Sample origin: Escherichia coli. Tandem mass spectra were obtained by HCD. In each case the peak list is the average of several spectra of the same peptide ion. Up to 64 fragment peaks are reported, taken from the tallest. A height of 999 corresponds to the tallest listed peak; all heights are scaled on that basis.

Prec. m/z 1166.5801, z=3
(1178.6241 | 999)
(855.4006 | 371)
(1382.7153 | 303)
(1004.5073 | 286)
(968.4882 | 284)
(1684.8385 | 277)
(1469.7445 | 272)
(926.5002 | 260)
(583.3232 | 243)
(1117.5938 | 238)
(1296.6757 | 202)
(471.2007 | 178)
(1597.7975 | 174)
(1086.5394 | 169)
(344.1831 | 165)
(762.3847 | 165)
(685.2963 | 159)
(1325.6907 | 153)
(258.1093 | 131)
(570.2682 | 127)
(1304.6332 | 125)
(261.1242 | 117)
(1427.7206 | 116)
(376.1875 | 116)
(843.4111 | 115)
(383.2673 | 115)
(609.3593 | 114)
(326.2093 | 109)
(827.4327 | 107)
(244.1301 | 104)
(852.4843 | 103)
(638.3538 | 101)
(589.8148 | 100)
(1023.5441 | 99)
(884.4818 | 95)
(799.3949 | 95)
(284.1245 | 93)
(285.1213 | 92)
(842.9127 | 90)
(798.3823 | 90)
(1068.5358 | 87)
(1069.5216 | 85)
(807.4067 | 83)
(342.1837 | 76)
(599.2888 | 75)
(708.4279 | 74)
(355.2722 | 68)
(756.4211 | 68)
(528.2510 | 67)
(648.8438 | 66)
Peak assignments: GEA internal 258.1093 | LM[+15.9949] internal 261.1242 | y2+ 285.1213 | a4+ 355.2722 | b4+ 383.2673 | y3+ 471.2007 | y4+ 570.2682 | y10++ 589.8148 | PILGLD internal 609.3593 | y5+ 685.2963 | b8+ 756.4211 | y6+ 798.3823 | y15++ 799.3949 | y16++ 842.9127 | y16++ 13C 843.4111 | y7+ 855.4006 | b9+ 884.4818 | y8+ 968.4882 | b11-H2O+ 1068.5358 | b11-NH3+ 1069.5216 | b11+ 1086.5394 | y10+ 1178.6241 | b13+ 1296.6757 | y11+ 1325.6907 | y12+ 1382.7153 | y13+ 1469.7445 | y15+ 1597.7975 | y16+ 1684.8385
Sequence: LAVVSTANQDSPLM[+15.9949]GEAISGASGFPILGLDVWEH, almost certain, 99%
Modified residues: oxidation on M14 | Formula: C155H241N39O51S | Theoretical neutral mass: 3496.7184 Da | Backbone bonds with an ion: 18 of 33